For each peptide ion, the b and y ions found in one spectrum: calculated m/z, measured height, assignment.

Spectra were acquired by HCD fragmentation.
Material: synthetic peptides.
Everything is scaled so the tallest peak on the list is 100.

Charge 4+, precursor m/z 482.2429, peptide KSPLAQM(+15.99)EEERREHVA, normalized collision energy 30
157.097 8 b3²⁺
189.123 8 y2
216.134 15 b2
249.158 8 b5²⁺
256.481 10 y6³⁺
299.495 2 y7³⁺
313.187 22 b3
326.182 2 y3
342.509 1 y8³⁺
384.217 6 y6²⁺
386.705 3 b7²⁺
426.271 54 b4
434.535 5 y10³⁺
448.738 13 y7²⁺
477.221 10 y11³⁺
497.308 26 b5
500.900 11 y12³⁺
513.260 14 y8²⁺
534.263 3 b13³⁺
538.595 5 y13³⁺
570.946 100 y14³⁺
577.781 61 y9²⁺
579.949 52 b14³⁺
599.956 30 y15³⁺
612.972 6 b15³⁺
625.367 7 b6
651.299 100 y10²⁺
658.319 7 b11²⁺
715.328 48 y11²⁺
750.847 51 y12²⁺
807.389 21 y13²⁺
855.915 2 y14²⁺

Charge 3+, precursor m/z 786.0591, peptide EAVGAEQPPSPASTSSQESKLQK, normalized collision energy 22
201.087 5 b2
300.155 5 b3
357.177 3 b4
428.214 6 b5
557.257 7 b6
685.315 18 b7
695.862 1 y13²⁺
782.368 1 b8
787.905 6 y15²⁺
836.431 100 y16²⁺
900.460 15 y17²⁺
964.982 18 y18²⁺
966.453 3 b10
1000.500 5 y19²⁺
1029.011 20 y20²⁺
1078.545 1 y21²⁺

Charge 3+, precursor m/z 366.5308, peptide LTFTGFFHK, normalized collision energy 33
142.589 1 y2²⁺
147.113 18 y1
215.139 12 b2
216.124 1 y3²⁺
284.172 100 y2
289.658 3 y4²⁺
318.169 5 y5²⁺
368.692 7 y6²⁺
431.240 41 y3
442.227 2 y7²⁺
578.309 15 y4
635.330 57 y5
736.378 77 y6
883.446 5 y7

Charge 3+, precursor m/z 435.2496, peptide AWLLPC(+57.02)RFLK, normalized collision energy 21
147.113 1 y1
258.124 28 b2
371.208 3 b3
410.729 36 y6²⁺
467.271 21 y7²⁺
484.292 1 b4
523.813 100 y8²⁺
579.318 1 b9²⁺
616.852 13 y9²⁺
723.397 1 y5
820.450 14 y6
933.534 1 y7

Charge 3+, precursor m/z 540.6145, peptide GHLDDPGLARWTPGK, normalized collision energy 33
147.113 19 y1
195.088 77 b2
204.134 8 y2
212.103 3 b4²⁺
301.187 37 y3
308.172 16 b3
402.235 1 y4
423.199 4 b4
516.765 2 b10²⁺
538.226 27 b5
541.809 100 y10²⁺
588.314 2 y5
599.322 9 y11²⁺
609.804 3 b11²⁺
656.836 11 y12²⁺
660.328 10 b12²⁺
692.300 3 b7
713.378 24 y13²⁺
737.365 6 b14²⁺
744.415 2 y6
815.452 6 y7
928.536 2 y8
985.558 2 y9
1082.611 3 y10

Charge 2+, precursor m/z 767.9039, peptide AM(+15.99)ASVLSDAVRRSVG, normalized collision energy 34
219.080 27 b2
290.117 14 b3
372.727 100 y7²⁺
377.149 7 b4
418.241 12 y4
430.241 7 y8²⁺
530.299 6 y10²⁺
579.833 10 y11²⁺
623.349 14 y12²⁺
658.868 17 y13²⁺
744.448 39 y7
946.506 8 y9
1059.591 11 y10

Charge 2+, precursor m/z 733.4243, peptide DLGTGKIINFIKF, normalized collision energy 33
166.086 6 y1
229.118 23 b2
286.140 15 b3
294.181 100 y2
387.187 8 b4
399.740 1 b8²⁺
407.265 7 y3
444.209 4 b5
456.761 3 b9²⁺
511.823 1 y8²⁺
530.295 3 b10²⁺
540.334 1 y9²⁺
572.304 7 b6
590.858 2 y10²⁺
619.369 7 y11²⁺
650.885 1 b12²⁺
668.377 8 y5
675.911 3 y12²⁺
685.388 16 b7
781.461 5 y6
798.472 9 b8
894.545 4 y7
912.515 13 b9
1022.640 2 y8
1059.583 14 b10
1079.661 4 y9
1172.667 8 b11
1180.709 1 y10
1237.730 3 y11

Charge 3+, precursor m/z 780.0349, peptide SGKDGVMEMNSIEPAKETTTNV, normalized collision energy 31
118.086 13 y1
145.061 3 b2
232.129 44 y2
273.156 9 b3
333.177 10 y3
388.183 17 b4
402.681 5 b8²⁺
445.204 8 b5
480.753 20 y9²⁺
525.223 5 b10²⁺
544.273 43 b6
545.275 10 y10²⁺
568.739 28 b11²⁺
675.313 40 b7
689.802 4 b13²⁺
792.410 10 y7
804.356 47 b8
863.447 8 y8
902.416 6 b17²⁺
935.396 25 b9
952.940 5 b18²⁺
960.500 100 y9
1003.464 7 b19²⁺
1049.439 16 b10
1053.988 4 b20²⁺
1089.542 31 y10
1136.471 27 b11
1202.626 4 y11
1249.555 11 b12
1289.658 5 y12
1378.598 24 b13
1546.688 4 b15

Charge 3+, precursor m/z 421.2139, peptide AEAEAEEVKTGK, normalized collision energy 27
147.113 11 y1
201.087 98 b2
272.124 19 b3
431.237 52 y8²⁺
433.277 16 y4
495.759 24 y9²⁺
531.277 100 y10²⁺
595.799 23 y11²⁺
661.388 16 y6
790.430 20 y7
861.468 42 y8

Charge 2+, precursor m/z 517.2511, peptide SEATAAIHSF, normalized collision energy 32
166.086 5 y1
217.082 100 b2
253.118 6 y2
288.119 19 b3
323.171 1 y6²⁺
373.695 2 y7²⁺
389.167 4 b4
390.177 64 y3
409.214 4 y8²⁺
434.712 1 b9²⁺
460.204 1 b5
503.261 12 y4
531.241 1 b6
574.298 20 y5
644.325 1 b7
645.336 26 y6
746.383 22 y7
781.384 2 b8
817.420 36 y8
946.463 1 y9